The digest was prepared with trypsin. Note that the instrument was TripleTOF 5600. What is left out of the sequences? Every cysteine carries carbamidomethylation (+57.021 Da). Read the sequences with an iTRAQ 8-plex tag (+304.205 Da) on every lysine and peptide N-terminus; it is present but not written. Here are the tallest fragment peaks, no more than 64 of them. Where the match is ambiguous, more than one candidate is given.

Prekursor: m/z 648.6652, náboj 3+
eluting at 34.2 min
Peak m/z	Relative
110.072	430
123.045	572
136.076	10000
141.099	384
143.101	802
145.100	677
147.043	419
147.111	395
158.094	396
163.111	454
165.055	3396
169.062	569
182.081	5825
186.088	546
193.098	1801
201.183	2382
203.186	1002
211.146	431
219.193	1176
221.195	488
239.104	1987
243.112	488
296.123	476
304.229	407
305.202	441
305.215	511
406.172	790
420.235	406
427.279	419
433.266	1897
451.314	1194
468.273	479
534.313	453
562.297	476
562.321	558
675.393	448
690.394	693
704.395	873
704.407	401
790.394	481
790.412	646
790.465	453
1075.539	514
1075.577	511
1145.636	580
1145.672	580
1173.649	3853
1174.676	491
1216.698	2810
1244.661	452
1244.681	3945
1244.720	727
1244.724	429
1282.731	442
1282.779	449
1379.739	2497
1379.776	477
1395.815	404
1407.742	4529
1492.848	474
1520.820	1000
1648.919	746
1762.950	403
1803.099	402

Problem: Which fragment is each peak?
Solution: 182.081: y1; 239.104: y2; 296.123: y3; 433.266: b1; 562.321: b2; 675.393: b3; 790.412: b4; 1173.649: b7; 1244.681: b8; 1407.742: b9; 1520.820: b10; 1648.919: b11; 1762.950: b13; 406.172: y4-H2O; 534.313: a2; 1216.698: a8; 158.094: int. NA-CO; 186.088: int. NA; 136.076: imm(Y)

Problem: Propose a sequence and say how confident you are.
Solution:
1. QELDRLNAYIQGGY - 99%

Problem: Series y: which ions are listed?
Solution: y1, y2 and y3.

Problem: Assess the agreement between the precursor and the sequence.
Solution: The theoretical m/z is 648.6758, which gives an error of -16.3 ppm.

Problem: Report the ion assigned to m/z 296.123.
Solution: The ion observed at m/z 296.123 is y3. It represents the last 3 residues (GGY), charge 1+.